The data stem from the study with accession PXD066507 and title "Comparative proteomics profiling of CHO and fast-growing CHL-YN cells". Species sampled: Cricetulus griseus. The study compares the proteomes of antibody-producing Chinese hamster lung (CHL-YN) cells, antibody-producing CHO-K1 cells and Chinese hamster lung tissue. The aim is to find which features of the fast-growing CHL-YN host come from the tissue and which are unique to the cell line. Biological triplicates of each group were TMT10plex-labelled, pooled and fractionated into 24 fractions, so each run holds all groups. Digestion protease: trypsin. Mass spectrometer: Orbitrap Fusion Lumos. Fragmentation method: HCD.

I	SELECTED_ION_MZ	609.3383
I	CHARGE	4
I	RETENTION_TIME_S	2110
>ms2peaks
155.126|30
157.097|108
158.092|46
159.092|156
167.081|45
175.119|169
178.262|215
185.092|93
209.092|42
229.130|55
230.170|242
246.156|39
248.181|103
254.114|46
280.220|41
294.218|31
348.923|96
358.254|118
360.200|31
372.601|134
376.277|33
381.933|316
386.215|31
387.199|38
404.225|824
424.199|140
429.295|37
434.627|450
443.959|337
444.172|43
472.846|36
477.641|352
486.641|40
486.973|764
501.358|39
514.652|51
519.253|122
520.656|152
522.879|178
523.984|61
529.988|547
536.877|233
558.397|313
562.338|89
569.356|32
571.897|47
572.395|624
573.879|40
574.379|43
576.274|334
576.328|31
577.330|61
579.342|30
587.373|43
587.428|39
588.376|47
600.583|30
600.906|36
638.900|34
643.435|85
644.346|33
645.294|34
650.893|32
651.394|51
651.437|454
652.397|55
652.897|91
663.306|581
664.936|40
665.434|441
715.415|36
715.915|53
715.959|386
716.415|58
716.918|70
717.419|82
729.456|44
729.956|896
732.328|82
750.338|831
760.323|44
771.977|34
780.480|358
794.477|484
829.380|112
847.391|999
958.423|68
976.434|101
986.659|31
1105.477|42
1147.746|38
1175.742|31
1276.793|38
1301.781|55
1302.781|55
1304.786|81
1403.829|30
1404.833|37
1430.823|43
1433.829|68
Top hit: [TMT6plex]-K[TMT6plex]K[TMT6plex]GAAWEEPSSGN[Deamidated]GTAR (confidence 99%)
Modified residues: a TMT 6/10/11-plex tag on the N-terminus, a TMT 6/10/11-plex tag on K1, a TMT 6/10/11-plex tag on K2 and deamidation on N13
Precursor mass error: +0.8 ppm
Share of listed intensity explained: 66%
Bonds covered: 15 of 16
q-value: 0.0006
Protein match: Protein RCC2 (Rcc2, A0A3L7I8Y1)
Organism: Cricetulus griseus
Measured neutral mass: 2433.324 Da
Order not fixed by the main ion series: G14-T15
Marked peaks: int PS-CO at 157.097 | y1-NH3 at 158.092 | imm(W) at 159.092 | int PS-H2O at 167.081 | y1 at 175.119 | int PS at 185.092 | y2-NH3 at 229.130 | whole tag at 230.170 | y2 at 246.156 | b1^2 at 294.218 | b4^3 at 358.254 | b5^3 at 381.933 | y4-H2O at 386.215 | y4-NH3 at 387.199 | y4 at 404.225 | y9^2 at 424.199 | b6^3 at 443.959 | int PSSGN[Deamidated] at 444.172 | b2^2 at 472.846 | b7^3 at 486.973 | b3^2 at 501.358 | y5 at 519.253 | b8^3 at 529.988 | b4^2 at 536.877 | b9^3 at 562.338 | b5^2 at 572.395 | y6 at 576.274 | b1 at 587.428 | y7-H2O at 645.294 | y7 at 663.306 | b6^2 at 665.434 | b7^2 at 729.956 | y8-H2O at 732.328 | y8 at 750.338 | b8^2 at 794.477 | y9-H2O at 829.380 | y9 at 847.391 | y10-H2O at 958.423 | y10 at 976.434 | y11 at 1105.477